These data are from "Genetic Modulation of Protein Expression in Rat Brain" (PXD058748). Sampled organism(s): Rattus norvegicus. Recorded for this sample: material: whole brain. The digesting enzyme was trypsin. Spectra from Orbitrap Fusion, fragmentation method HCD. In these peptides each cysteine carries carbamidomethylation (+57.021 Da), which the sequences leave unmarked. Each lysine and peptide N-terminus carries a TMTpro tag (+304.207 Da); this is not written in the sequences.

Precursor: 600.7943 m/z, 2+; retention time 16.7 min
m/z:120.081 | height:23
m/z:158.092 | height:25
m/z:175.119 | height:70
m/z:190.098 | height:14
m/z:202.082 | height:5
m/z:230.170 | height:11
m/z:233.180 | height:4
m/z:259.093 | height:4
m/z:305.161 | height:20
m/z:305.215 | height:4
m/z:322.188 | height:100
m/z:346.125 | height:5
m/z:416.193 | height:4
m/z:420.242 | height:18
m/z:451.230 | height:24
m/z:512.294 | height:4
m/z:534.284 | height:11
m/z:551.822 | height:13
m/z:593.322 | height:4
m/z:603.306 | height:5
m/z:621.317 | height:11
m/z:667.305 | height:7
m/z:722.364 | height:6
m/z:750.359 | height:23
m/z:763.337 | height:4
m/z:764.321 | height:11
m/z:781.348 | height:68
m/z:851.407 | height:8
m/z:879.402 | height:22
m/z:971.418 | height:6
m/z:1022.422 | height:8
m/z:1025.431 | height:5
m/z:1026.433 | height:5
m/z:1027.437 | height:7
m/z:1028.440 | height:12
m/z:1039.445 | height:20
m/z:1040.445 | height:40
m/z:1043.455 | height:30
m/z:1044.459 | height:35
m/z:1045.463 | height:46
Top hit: DNSEEFR
Confidence: near certain
Modified residues: only the fixed ones | Elemental formula: C44[13C]7H78N12[15N]2O19 | Monoisotopic mass: 1199.5743 Da | Bonds covered: 6 of 6 | Measured neutral mass: 1199.574 Da
Ions assigned: y2+ (322.188), y1+ (175.119), y6+ (781.348), y1-NH3+ (158.092), y3+ (451.230), F immonium (120.081), b4+ (750.359), b5+ (879.402), y2-NH3+ (305.161), b1+ (420.242), b3+ (621.317), y6-NH3+ (764.321), b2+ (534.284), a5+ (851.407), y5+ (667.305), a4+ (722.364), internal SEE (346.125), internal NS (202.082), b3-H2O+ (603.306), internal EE (259.093), whole tag (305.215), a3+ (593.322), y6-H2O+ (763.337)